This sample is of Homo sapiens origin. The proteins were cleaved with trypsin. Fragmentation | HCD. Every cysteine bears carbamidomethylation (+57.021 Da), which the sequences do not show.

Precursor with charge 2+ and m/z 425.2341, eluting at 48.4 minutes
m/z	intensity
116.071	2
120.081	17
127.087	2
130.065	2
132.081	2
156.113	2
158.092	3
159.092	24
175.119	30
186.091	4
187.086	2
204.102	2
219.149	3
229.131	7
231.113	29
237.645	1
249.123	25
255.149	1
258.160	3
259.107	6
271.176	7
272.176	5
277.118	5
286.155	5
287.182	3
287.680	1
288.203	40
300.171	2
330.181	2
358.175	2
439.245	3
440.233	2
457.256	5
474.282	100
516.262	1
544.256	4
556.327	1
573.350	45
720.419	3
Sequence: EFVWLR
Certainty: firm
Formula: C42H60N10O9
Bond coverage: 5 of 5
Neutral mass: 848.454 Da
Fragment matches: 120.081 immonium F; 158.092 y1-17; 159.092 immonium W; 175.119 y1; 249.123 a2; 258.160 internal VW-28; 259.107 b2-18; 271.176 y2-17; 272.176 internal WL-28; 277.118 b2; 286.155 internal VW; 287.182 y4^2+; 288.203 y2; 300.171 internal WL; 358.175 b3-18; 457.256 y3-17; 474.282 y3; 544.256 b4-18; 556.327 y4-17; 573.350 y4; 720.419 y5